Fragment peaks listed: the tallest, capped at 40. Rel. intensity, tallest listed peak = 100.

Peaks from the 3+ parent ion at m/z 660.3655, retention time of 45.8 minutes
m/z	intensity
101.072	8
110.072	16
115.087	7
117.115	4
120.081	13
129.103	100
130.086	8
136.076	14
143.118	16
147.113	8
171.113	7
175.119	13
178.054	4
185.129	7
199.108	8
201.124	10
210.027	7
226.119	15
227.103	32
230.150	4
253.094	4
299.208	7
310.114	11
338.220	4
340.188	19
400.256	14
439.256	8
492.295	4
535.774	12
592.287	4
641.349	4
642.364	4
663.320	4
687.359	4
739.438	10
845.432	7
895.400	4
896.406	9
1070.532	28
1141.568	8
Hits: {"GIKTPEIVAPQSAHAAFNK": 0.99}
Modifications: none
Precursor mass error: +5.6 ppm
Backbone bonds with an ion: 9 of 18
Protein: Sphingosine-1-phosphate lyase 1 (SGPL1, O95470)
Position in protein: 229-247
Species: Homo sapiens
Stretches of unproven order: G1-I2, P5-I7, P10-Q11, S12-A13, H14-N18
Annotation: [(129.103, "y1-H2O"), (1070.532, "y10"), (340.188, "internal PEI"), (143.118, "a2"), (110.072, "immonium H"), (400.256, "b4"), (120.081, "immonium F"), (535.774, "y10^2"), (739.438, "b7"), (147.113, "y1"), (439.256, "internal PEIV"), (101.072, "immonium Q"), (130.086, "y1-NH3"), (1141.568, "y11"), (171.113, "b2"), (299.208, "b3"), (845.432, "y8"), (592.287, "internal PQSAHA"), (687.359, "y6")]

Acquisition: The analysed material came from Homo sapiens. Experimental condition: material: colon tissue; method: LC-MS/MS, Q Exactive HF. Proteolysis was carried out with trypsin. How were the ions fragmented? By HCD.